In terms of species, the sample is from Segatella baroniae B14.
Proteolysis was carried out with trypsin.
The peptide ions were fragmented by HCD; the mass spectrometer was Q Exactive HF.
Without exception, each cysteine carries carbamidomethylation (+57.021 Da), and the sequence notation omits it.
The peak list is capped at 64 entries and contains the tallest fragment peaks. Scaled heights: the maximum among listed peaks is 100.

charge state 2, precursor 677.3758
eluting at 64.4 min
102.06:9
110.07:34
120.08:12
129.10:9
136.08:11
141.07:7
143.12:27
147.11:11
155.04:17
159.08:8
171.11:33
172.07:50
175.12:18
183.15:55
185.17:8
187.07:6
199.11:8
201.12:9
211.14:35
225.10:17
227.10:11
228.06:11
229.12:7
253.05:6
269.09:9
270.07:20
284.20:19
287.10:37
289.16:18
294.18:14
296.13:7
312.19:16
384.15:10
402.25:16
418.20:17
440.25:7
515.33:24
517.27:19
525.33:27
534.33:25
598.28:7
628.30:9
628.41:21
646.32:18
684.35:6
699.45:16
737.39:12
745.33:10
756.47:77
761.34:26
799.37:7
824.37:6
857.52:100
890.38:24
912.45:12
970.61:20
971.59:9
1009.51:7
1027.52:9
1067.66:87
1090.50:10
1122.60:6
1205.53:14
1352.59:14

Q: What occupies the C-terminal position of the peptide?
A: The residue is arginine (R).

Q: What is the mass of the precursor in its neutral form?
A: The calculation (m/z − 1.00728) × 2 returns 1352.737 Da.

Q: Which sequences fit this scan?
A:
* NGDPLTGAIIQVR	secure

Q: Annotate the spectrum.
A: int TG-H2O (141.07), b2-NH3 (155.04), int TG (159.08), b2 (172.07), y1 (175.12), int PL-CO (183.15), int PL (211.14), b3-H2O (269.09), b3-NH3 (270.07), b3 (287.10), int PLT-H2O (294.18), int PLT (312.19), b4 (384.15), y3 (402.25), int PLTGA (440.25), y4 (515.33), y10-H2O(2+) (525.33), y10(2+) (534.33), b6 (598.28), y5 (628.41), y6 (699.45), y7 (756.47), y8 (857.52), y9 (970.61), y10 (1067.66)
Probably co-isolated: VALVASHFDSIEDEVENR, charge 3, m/z 677.33; its peaks: b2 (171.11), b3 (284.20), y2 (289.16), y3 (418.20), y4 (517.27), y5 (646.32), y6 (761.34), y7 (890.38), b10 (1027.52), y9 (1090.50), y10 (1205.53), y11 (1352.59)